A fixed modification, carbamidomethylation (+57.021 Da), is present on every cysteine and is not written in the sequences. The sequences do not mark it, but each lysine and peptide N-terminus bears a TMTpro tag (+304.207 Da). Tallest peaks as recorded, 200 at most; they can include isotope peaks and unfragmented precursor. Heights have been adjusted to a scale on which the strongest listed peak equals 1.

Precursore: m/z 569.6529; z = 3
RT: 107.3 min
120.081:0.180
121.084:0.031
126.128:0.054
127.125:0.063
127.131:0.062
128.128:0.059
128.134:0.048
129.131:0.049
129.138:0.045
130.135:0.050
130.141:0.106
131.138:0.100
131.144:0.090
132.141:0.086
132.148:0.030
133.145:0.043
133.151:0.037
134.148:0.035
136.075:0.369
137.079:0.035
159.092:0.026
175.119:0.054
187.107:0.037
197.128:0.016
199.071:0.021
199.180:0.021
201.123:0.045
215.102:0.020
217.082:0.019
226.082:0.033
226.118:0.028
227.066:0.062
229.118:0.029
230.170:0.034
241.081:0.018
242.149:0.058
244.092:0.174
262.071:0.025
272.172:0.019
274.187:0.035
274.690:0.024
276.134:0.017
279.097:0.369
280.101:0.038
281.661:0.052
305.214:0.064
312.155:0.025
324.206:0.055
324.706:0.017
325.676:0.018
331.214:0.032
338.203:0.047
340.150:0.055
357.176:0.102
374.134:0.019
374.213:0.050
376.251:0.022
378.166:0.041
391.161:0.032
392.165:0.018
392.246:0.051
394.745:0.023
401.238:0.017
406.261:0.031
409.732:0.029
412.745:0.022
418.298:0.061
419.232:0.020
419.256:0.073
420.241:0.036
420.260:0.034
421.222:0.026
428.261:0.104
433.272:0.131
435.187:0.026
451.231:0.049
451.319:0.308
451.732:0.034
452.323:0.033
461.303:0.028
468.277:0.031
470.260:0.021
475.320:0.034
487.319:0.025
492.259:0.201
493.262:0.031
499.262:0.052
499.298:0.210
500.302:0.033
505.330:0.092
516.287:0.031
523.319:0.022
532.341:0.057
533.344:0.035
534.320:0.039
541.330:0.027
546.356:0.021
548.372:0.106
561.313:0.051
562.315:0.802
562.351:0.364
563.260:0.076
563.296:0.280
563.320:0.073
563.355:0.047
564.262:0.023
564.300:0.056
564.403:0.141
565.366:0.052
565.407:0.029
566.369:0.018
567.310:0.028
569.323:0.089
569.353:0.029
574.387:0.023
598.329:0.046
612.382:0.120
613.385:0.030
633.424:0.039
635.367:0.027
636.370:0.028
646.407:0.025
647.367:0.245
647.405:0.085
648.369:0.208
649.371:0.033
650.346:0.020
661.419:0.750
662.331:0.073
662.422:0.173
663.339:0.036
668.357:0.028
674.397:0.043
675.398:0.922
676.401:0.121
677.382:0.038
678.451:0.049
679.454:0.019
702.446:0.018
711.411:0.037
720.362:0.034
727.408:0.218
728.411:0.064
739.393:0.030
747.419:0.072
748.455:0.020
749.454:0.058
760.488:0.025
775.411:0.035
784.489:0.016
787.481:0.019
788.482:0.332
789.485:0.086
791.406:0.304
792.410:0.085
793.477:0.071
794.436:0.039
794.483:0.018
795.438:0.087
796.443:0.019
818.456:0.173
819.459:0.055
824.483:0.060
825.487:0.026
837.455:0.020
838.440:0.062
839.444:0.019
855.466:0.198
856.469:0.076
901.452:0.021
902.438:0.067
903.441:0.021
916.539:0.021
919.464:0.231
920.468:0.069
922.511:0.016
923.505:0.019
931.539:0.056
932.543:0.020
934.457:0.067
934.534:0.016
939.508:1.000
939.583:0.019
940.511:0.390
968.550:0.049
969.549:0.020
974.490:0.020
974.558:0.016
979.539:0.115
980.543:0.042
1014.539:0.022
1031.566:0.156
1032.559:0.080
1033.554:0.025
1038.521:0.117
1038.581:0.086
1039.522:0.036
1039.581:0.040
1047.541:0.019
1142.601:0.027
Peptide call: QEIIQDLAAM[Oxidation]VR (prob. 60%) / QEIIQDLASMVR (prob. 40%)
Explained peaks (first sequence): reporter 126.128 | reporter 127.125 | reporter 127.131 | reporter 128.128 | reporter 128.134 | reporter 129.131 | reporter 129.138 | reporter 130.135 | reporter 130.141 | reporter 131.138 | reporter 131.144 | reporter 132.141 | reporter 132.148 | reporter 133.145 | reporter 133.151 | reporter 134.148 | y1 175.119 | y2 274.187 | intact tag 305.214 | IQD internal 357.176 | y3 421.222 | y4-CH4SO 428.261 | b1 433.272 | y8-H2O^2+ 451.231 | y8-H2O^2+ isotope 451.732 | IIQD internal 470.260 | y4 492.259 | y4 isotope 493.262 | y5-CH4SO 499.298 | y5-CH4SO isotope 500.302 | a2 534.320 | b2 562.315 | y5 563.296 | y6-CH4SO 612.382 | y6-CH4SO isotope 613.385 | a3 647.405 | b3 675.398 | b3 isotope 676.401 | y7-CH4SO 727.408 | y7-CH4SO isotope 728.411 | a4 760.488 | b4 788.482 | b4 isotope 789.485 | y7 791.406 | y7 isotope 792.410 | y8-CH4SO 855.466 | y8-CH4SO isotope 856.469 | y8-H2O 901.452 | y8-NH3 902.438 | y8-NH3 isotope 903.441 | b5 916.539 | y8 919.464 | y8 isotope 920.468 | y9-CH4SO 968.550 | y9-CH4SO isotope 969.549 | b6-NH3 1014.539 | b6 1031.566

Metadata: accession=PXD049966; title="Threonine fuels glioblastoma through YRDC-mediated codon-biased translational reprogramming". The sample analysed here came from Homo sapiens. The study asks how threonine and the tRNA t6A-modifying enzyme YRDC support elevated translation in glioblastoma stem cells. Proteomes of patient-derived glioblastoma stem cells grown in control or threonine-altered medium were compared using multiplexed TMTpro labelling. Sample details: strain: GSC456; material: glioblastoma stem cells; health: glioblastoma; fraction: 04. For digestion, trypsin was used. Peptides were fragmented with HCD and the spectra were recorded on Orbitrap Fusion Lumos.